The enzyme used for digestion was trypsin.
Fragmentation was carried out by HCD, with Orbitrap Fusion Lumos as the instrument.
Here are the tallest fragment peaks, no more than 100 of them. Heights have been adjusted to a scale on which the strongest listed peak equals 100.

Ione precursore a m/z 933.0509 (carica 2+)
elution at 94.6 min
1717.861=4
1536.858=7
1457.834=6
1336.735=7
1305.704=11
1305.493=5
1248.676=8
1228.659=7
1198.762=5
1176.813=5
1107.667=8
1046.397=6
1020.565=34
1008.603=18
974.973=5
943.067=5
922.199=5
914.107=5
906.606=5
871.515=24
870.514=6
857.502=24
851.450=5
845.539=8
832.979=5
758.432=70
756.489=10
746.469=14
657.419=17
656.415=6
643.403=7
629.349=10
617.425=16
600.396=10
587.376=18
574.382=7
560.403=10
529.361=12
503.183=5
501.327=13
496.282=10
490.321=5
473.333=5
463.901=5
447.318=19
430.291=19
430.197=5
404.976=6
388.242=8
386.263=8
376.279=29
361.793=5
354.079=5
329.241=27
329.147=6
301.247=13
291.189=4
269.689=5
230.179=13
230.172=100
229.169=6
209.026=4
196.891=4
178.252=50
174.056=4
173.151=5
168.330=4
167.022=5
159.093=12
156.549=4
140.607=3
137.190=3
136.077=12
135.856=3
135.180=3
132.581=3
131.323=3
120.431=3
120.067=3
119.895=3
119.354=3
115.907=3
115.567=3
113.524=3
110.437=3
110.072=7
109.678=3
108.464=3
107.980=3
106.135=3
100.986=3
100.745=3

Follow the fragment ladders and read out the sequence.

Precursor record: m/z 933.0509 | charge 2+ | neutral mass 1864.087 Da.

The y-ion series, read from the C-terminus, with a start of 19.018 (water plus a proton):
y1 376.279: +357.261 = K(+229.16)
y2 447.318: +71.039 = A
y3 560.403: +113.085 = L/I
y4 617.425: +57.022 = G
y5 746.469: +129.044 = E
y6 845.539: +99.070 = V
y7 1008.603: +163.064 = Y
y8 1107.667: +99.064 = V
y10 1336.735: +229.068 = perhaps D + N (order unknown)
y12 1536.858: +200.123 = perhaps L/I + S, or T + V (order unknown)
From the end of the y ladder to the whole peptide (MH+): 328.24 = V with the terminal +229.16

The b series is read from the N-terminus and starts from a proton (1.007):
b1 329.241: +328.234 = V with the terminal +229.16
b2 430.291: +101.050 = T
b3 529.361: +99.070 = V
b4 643.403: +114.042 = N
b5 758.432: +115.029 = D
b6 857.502: +99.070 = V
b7 1020.565: +163.063 = Y
b9 1248.676: +228.111 = perhaps D + L/I, or E + V, or M + P (order unknown)
b10 1305.704: +57.028 = G
How far from the last b ion to MH+ minus water? 541.38 = an open gap

So the match is [TMT6plex]-VTVNDVYVEGIAK[TMT6plex], and its mass works out to 1864.071 Da. Note that the steps do not separate L from I.

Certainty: 0.99
Fragment annotation: y1 +K[TMT6plex] (376.28), y2 +A (447.32), y3 +I (560.40), y4 +G (617.43), y5 +E (746.47), y6 +V (845.54), y7 +Y (1008.60), y8 +V (1107.67), y10 +ND (1336.74), y12 +TV (1536.86), b1 +[TMT6plex]-V (329.24), b2 +T (430.29), b3 +V (529.36), b4 +N (643.40), b5 +D (758.43), b6 +V (857.50), b7 +Y (1020.57), b9 +VE (1248.68), b10 +G (1305.70), y4-NH3 (600.40), a1 (301.25), int(VND) (329.15), int(TVND) (430.20), imm(Y) (136.08), cleaved tag (230.17)